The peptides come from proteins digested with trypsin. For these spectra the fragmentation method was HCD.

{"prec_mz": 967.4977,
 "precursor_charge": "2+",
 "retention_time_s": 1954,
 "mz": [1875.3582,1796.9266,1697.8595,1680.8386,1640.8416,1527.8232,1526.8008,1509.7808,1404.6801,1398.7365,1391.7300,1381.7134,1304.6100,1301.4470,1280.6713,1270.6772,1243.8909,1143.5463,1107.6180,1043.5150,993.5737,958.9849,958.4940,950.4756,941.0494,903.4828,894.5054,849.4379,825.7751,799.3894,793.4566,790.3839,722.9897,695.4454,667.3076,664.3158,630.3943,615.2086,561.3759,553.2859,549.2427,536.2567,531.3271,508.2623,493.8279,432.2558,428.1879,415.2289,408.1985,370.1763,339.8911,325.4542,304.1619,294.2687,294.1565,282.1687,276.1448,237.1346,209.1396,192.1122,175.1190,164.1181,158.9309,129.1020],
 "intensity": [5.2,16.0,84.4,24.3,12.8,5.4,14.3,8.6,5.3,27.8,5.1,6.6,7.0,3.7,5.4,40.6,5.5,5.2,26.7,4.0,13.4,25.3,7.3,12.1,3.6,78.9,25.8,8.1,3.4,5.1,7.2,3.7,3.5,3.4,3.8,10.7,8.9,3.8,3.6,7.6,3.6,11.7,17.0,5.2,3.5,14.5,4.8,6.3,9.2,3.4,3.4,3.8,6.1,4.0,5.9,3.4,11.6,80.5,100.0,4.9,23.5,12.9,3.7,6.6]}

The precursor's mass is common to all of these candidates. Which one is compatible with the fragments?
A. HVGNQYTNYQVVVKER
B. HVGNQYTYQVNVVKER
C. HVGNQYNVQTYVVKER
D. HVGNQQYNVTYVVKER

The peptide is HVGNQQYNVTYVVKER (D). b and y ions that find a matching peak: 16 for A, 16 for B, 18 for C and 22 for D.

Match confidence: confident, 99%
Peak identities: y1 (175.1190) | a2 (209.1396) | b2 (237.1346) | b3-H2O (276.1448) | b3 (294.1565) | y2 (304.1619) | b4 (408.1985) | y3-NH3 (415.2289) | int. GNQQ (428.1879) | y3 (432.2558) | a5 (508.2623) | y4 (531.3271) | b5 (536.2567) | y5 (630.3943) | b6 (664.3158) | y6 (793.4566) | y14++ (849.4379) | y7 (894.5054) | parent-H2O++ (958.4940) | parent-NH3++ (958.9849) | y8 (993.5737) | y9 (1107.6180) | y10 (1270.6772) | b11 (1304.6100) | y11-NH3 (1381.7134) | y11 (1398.7365) | y12-NH3 (1509.7808) | y12 (1526.8008) | y13 (1640.8416) | y14-NH3 (1680.8386) | y14 (1697.8595) | y15 (1796.9266)